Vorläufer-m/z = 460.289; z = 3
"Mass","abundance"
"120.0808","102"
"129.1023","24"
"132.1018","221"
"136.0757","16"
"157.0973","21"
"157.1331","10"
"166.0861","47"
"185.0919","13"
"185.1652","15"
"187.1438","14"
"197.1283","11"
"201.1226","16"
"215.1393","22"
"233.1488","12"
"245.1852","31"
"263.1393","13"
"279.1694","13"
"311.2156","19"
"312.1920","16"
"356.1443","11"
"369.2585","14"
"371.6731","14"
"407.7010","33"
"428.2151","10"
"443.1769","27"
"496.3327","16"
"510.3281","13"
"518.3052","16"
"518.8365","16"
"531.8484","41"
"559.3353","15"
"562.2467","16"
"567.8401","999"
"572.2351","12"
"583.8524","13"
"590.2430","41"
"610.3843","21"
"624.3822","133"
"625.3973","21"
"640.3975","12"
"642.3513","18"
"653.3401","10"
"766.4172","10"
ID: VLRIPNRGIDLL, probability 99%
Modifications: none; Elemental formula: C62H111N19O16; Bond coverage: 6 of 11; Source protein: Matrin-3 (MATR3, P43243); Location: 576-587; Order not fixed by the main ion series: I4-I9
Peaks accounted for: y_1 at 132.10, a_2 at 185.17, y_2 at 245.19, b_3 at 369.26, b_9^2 at 510.33, b_10^2 at 567.84, y_10^2 at 583.85, b_11^2 at 624.38, y_11^2 at 640.40, int(PNRGID) at 653.34

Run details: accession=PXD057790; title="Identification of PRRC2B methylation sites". The sample analysed here came from Homo sapiens. Recorded for this sample: strain: HEK 293T; extract: chymotrypsin digest. The protein sample was treated with chymotrypsin for digestion. The instrument was Q Exactive, and the fragmentation method was HCD.